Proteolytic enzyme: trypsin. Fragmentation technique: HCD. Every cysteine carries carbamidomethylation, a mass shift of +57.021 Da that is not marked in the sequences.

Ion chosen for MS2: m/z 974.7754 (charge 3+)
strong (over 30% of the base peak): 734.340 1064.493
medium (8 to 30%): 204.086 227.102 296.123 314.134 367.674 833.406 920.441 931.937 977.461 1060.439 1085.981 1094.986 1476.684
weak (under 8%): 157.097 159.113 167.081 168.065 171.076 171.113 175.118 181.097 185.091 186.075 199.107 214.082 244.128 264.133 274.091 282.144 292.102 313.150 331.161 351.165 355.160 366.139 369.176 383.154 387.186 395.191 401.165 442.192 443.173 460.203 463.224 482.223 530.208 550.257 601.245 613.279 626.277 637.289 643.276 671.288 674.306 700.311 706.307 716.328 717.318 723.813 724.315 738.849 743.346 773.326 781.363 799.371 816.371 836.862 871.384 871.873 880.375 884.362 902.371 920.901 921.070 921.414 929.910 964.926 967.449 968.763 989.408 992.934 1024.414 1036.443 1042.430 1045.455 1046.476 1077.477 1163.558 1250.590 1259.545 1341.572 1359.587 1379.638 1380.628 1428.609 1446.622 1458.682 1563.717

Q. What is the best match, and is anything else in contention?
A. EDKSPSEESAPTTSPESVSGSVPSSGSSGR
Assignment confidence: very strong, 99%
Not ruled out: none

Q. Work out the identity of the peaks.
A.
y8 734.34
y12 1064.49
y11 977.46
b10 1060.44
b22++ 1094.99
y20++ 931.94
y16 1476.68
y8++ 367.67
internal PE 227.10
b6-NH3++ 314.13
y9 833.41
b22-H2O++ 1085.98
y10 920.44
b10-H2O 1042.43
y16++ 738.85
internal PT 199.11
y14 1250.59
b14 1446.62
y7 637.29
precursor-H2O+++ 968.76
b14-H2O 1428.61
internal SP 185.09
b18++ 929.91
y8-NH3 717.32
y13 1163.56
y12-H2O 1046.48
y17 1563.72
b4-NH3 443.17
b4 460.20
b4-H2O 442.19
y1 175.12
y8-H2O 716.33
internal PT-CO 171.11
y6 550.26
b18-H2O++ 920.90
b9 989.41
internal PT-H2O 181.10
b21++ 1045.46
y5 463.22
internal PTTS 387.19
b13 1359.59
b17++ 880.38
internal SP-CO 157.10
internal DKS-H2O 313.15
internal PTTSPE 613.28
b20-H2O++ 992.93
internal SPSE 401.17
b21-H2O++ 1036.44
b3-H2O 355.16
internal DKS 331.16
internal PSEES 530.21
b8 902.37
internal SP-H2O 167.08
b14++ isotope 724.32
y15 1379.64
internal DK 244.13
b13-H2O 1341.57
b16++ 836.86
y21++ 967.45
b6-H2O 626.28
internal PSEESA 601.25
b13-H2O++ 671.29
b7 773.33
y16-H2O 1458.68
b14++ 723.81
b8-H2O 884.36

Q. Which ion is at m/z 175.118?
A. The ion observed at m/z 175.118 is y1. It represents the last residue (R), charge 1+.

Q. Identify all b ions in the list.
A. b4, b7, b8, b9, b10, b13, b14, b16, b17, b18, b21 and b22.